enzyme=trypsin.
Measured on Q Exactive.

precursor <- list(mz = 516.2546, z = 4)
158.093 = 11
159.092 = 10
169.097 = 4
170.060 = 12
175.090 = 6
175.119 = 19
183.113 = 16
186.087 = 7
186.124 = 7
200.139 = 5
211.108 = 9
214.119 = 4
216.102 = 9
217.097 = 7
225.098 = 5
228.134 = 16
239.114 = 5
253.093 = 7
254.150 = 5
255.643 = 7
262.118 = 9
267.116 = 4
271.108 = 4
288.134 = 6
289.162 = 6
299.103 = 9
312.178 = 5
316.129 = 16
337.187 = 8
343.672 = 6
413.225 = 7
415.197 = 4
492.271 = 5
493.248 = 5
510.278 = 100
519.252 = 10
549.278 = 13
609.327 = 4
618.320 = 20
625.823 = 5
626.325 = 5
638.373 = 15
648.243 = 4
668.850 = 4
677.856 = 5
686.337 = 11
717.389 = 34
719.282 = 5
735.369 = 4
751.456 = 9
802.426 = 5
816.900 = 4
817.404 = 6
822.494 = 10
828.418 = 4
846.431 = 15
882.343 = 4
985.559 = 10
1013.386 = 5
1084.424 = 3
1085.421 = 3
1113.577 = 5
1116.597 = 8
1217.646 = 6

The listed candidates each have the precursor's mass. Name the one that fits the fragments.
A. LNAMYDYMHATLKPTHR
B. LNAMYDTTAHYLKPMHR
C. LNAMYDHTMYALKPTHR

C, peptide LNAMYDHTMYALKPTHR.

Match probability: 99%
Fragment matches:
175.119  y1
312.178  y2
413.225  y3
510.278  y4
255.643  y4²⁺
638.373  y5
751.456  y6
822.494  y7
985.559  y8
1116.597  y9
1217.646  y10
609.327  y10²⁺
677.856  y11²⁺
735.369  y12²⁺
816.900  y13²⁺
228.134  b2
158.093  y1-NH3
492.271  y4-H2O
493.248  y4-NH3
668.850  y11-H2O²⁺
211.108  b2-NH3
200.139  a2
186.087  int(NA)
225.098  int(DH-CO)
239.114  int(HT)
253.093  int(DH)
817.404  y13²⁺ 13C
Probably co-isolated: WEVVTENR, charge 2, m/z 516.76; its peaks: y2 289.162, b2 316.129, b3 415.197, y4 519.252, y5 618.320, y6 717.389, y7 846.431